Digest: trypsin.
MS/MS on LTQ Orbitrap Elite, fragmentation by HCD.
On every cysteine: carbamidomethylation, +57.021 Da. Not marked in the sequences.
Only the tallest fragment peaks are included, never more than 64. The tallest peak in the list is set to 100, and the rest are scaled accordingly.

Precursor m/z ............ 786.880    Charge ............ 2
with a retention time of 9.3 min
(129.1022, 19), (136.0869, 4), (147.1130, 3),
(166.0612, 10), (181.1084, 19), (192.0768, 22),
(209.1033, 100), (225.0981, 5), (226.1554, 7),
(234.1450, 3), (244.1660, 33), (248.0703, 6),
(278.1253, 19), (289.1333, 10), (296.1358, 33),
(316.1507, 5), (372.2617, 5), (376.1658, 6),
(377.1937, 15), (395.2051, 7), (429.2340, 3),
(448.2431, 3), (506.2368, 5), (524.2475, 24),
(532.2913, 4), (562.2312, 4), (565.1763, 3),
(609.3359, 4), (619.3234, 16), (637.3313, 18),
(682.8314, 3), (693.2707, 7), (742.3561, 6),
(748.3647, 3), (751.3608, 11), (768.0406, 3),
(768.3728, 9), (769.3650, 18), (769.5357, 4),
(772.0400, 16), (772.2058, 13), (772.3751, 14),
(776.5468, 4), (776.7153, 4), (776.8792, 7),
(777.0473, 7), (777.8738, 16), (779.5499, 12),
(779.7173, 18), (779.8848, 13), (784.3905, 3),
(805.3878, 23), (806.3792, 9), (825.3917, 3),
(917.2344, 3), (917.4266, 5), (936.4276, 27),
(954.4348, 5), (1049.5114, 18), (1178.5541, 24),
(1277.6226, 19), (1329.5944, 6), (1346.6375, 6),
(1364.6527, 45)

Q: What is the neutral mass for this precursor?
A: Using (m/z − 1.00728) × 2, the mass is 1571.745 Da.

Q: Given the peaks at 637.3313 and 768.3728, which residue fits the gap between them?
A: The separation is 131.0415, consistent with methionine (M) at residue mass 131.0405.

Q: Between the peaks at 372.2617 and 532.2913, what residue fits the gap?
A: The match is cysteine (C) with carbamidomethylation: gap 160.0296, residue mass 160.0306.

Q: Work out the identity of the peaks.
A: 209.1033 b2, 1364.6527 y12, 296.1358 b3, 244.1660 y2, 936.4276 y8, 1178.5541 y10, 524.2475 b5, 805.3878 y7, 181.1084 a2, 129.1022 y1-H2O, 278.1253 b3-H2O, 1277.6226 y11, 637.3313 b6, 1049.5114 y9, 619.3234 y5, 777.8738 precursor-H2O²⁺, 377.1937 b4-H2O, 751.3608 y13²⁺, 289.1333 int CK, 768.3728 b7, 226.1554 y2-H2O, 395.2051 b4, 1346.6375 y12-H2O, 1329.5944 b12, 248.0703 int SC, 376.1658 int SCK, 742.3561 y13-H2O²⁺, 506.2368 b5-H2O, 954.4348 b9, 316.1507 int SVE, 372.2617 y3, 225.0981 int HS, 532.2913 y4, 609.3359 a6, 147.1130 y1, 682.8314 y12²⁺, 429.2340 int SVEI, 825.3917 b8, 748.3647 y6

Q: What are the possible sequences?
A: AHSVEIMGESCKPK, secure, 99%